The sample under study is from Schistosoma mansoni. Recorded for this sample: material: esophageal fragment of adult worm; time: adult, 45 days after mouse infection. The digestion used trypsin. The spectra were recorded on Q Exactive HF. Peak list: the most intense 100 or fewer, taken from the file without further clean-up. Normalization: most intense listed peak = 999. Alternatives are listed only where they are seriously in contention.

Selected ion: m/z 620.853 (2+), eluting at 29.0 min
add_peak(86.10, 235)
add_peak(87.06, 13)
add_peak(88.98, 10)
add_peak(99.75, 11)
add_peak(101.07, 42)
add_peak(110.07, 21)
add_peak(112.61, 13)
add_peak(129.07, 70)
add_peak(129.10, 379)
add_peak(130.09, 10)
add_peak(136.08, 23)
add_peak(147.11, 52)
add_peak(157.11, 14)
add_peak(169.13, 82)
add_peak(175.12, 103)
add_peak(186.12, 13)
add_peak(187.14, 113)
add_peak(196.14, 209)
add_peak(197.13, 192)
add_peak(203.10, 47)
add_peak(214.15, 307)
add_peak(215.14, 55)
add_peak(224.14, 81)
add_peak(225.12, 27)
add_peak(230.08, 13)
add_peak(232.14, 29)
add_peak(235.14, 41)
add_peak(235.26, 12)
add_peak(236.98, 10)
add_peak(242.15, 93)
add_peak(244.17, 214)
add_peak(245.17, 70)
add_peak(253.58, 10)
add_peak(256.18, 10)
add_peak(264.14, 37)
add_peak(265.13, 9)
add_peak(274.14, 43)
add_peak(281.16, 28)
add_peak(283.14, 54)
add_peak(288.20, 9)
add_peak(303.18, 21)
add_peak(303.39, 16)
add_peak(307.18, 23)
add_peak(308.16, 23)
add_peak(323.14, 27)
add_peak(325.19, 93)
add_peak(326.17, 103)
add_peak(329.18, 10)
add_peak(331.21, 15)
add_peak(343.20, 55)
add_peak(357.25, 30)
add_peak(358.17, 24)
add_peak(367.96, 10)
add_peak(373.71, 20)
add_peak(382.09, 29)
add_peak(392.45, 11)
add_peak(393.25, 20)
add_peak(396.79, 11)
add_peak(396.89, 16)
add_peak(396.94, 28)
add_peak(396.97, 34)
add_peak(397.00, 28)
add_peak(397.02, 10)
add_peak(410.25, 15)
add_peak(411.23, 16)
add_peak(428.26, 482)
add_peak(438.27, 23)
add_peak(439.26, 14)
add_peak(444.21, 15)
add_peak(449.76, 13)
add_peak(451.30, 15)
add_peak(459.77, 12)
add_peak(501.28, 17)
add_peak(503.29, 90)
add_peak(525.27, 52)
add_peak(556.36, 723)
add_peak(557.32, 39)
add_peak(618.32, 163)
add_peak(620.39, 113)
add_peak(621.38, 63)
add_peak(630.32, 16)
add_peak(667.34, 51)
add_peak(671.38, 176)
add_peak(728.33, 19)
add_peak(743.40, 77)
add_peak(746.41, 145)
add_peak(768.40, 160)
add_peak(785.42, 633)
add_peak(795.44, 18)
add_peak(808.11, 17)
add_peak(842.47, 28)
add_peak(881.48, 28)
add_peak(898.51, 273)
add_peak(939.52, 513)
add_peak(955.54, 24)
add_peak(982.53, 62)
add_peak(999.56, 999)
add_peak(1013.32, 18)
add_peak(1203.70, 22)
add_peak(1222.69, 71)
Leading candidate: QITINDKPVGR
Confidence in the match: 0.99
Modifications: none
Theoretical neutral mass: 1239.6935 Da
Intensity explained: 62%
Residues the ladder does not order: Q1-I2
Annotated peaks: [(86.10, "immonium L/I"), (87.06, "immonium N"), (101.07, "a1"), (157.11, "y1-H2O"), (169.13, "int PV-CO"), (175.12, "y1"), (187.14, "int IT-CO"), (197.13, "int PV"), (214.15, "a2"), (215.14, "int IT"), (224.14, "b2-H2O"), (225.12, "b2-NH3"), (230.08, "int ND"), (232.14, "y2"), (242.15, "b2"), (325.19, "b3-H2O"), (326.17, "b3-NH3"), (329.18, "int TIN"), (331.21, "y3"), (343.20, "b3"), (358.17, "int NDK"), (410.25, "y4-H2O"), (411.23, "y4-NH3"), (428.26, "y4"), (438.27, "b4-H2O"), (439.26, "b4-NH3"), (444.21, "int TIND"), (449.76, "y8²⁺"), (556.36, "y5"), (667.34, "b6-H2O"), (671.38, "y6"), (768.40, "y7-NH3"), (785.42, "y7"), (795.44, "b7-H2O"), (881.48, "y8-NH3"), (898.51, "y8"), (982.53, "y9-NH3"), (999.56, "y9")]